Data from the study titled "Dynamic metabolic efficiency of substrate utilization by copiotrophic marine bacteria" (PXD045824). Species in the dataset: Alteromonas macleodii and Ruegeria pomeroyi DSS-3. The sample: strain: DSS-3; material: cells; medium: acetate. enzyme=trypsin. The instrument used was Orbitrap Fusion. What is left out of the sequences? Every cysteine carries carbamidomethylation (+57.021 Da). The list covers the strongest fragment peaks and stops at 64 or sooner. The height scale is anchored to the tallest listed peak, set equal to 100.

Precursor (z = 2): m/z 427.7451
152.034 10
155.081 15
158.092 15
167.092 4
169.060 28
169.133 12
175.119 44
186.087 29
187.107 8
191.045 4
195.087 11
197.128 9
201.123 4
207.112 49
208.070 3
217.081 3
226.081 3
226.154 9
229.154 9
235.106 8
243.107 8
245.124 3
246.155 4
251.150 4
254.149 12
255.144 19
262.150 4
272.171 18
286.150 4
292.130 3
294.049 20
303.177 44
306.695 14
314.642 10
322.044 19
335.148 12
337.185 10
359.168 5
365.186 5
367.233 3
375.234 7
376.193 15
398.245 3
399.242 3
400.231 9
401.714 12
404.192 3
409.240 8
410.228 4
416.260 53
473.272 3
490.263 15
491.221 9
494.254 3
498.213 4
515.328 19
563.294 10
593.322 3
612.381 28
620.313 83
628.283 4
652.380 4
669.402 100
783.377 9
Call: GQGPVLGAR
Reliability: 99%
Mods: none
Formula: C36H63N13O11
Precursor mass error: -1.6 ppm
Share of listed intensity explained: 49%
Cleavages seen: 7 of 8
Protein match: Uncharacterized protein (SPO3452a, V5UZ33)
Location: 104-112
Organism: Ruegeria pomeroyi
Neutral mass: 853.476 Da
Residues the ladder does not order: G1-Q2
Peak assignments:
152.034 10 ?
155.081 15 internal-GP
158.092 15 a2
167.092 4 ?
169.060 28 b2-NH3
169.133 12 internal-PV-CO
175.119 44 y1
186.087 29 b2
187.107 8 ?
191.045 4 ?
195.087 11 ?
197.128 9 internal-PV
201.123 4 ?
207.112 49 ?
208.070 3 ?
217.081 3 ?
226.081 3 b3-NH3
226.154 9 ?
229.154 9 ?
235.106 8 ?
243.107 8 b3
245.124 3 ?
246.155 4 y2
251.150 4 ?
254.149 12 internal-GPV
255.144 19 ?
262.150 4 ?
272.171 18 ?
286.150 4 y3-NH3
292.130 3 ?
294.049 20 ?
303.177 44 y3
306.695 14 y6 2+
314.642 10 ?
322.044 19 ?
335.148 12 ?
337.185 10 ?
359.168 5 ?
365.186 5 ?
367.233 3 internal-GPVL
375.234 7 ?
376.193 15 ?
398.245 3 ?
399.242 3 ?
400.231 9 ?
401.714 12 ?
404.192 3 ?
409.240 8 ?
410.228 4 ?
416.260 53 y4
473.272 3 ?
490.263 15 ?
491.221 9 ?
494.254 3 ?
498.213 4 ?
515.328 19 y5
563.294 10 ?
593.322 3 ?
612.381 28 y6
620.313 83 ?
628.283 4 ?
652.380 4 y7-NH3
669.402 100 y7
783.377 9 ?